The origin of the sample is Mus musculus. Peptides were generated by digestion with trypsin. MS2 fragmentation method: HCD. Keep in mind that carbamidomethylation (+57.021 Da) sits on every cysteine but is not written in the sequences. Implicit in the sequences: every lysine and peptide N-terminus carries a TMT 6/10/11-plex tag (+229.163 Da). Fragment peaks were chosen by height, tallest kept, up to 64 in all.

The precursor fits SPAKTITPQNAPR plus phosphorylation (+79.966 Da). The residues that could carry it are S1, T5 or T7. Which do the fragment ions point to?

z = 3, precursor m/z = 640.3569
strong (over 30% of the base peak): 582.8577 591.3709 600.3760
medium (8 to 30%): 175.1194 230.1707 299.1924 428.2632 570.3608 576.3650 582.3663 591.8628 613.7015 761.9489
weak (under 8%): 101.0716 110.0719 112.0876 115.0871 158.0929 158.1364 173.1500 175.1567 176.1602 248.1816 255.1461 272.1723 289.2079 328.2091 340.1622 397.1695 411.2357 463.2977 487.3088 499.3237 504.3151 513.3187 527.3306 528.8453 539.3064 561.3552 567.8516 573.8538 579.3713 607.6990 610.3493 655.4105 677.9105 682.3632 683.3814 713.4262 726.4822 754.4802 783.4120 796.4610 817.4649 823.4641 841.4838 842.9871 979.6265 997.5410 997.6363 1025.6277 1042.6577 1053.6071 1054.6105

The observation of b_1 at 397.1695, y_12^2 at 761.9489 and y_9 at 997.5410 is consistent with S1 and inconsistent with T5. Fits S1, not T7: b_1 at 397.1695, y_12^2 at 761.9489 and y_9 at 997.5410. The modification lies on S1, hence S(+79.97)PAKTITPQNAPR.

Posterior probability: 0.99
Labelled peaks: whole tag 230.1707; y_1 175.1194; b_7-98^2 570.3608; y_12^2 761.9489; prec-98^3 607.6990; y_6 682.3632; y_2-17 255.1461; R-17 immonium 112.0876; b_1 397.1695; y_2 272.1723; b_7-18^2 610.3493; y_1-17 158.0929; y_9 997.5410; y_7 783.4120; y_11^2 713.4262; Q immonium 101.0716; b_5-98^2 463.2977; y_10^2 677.9105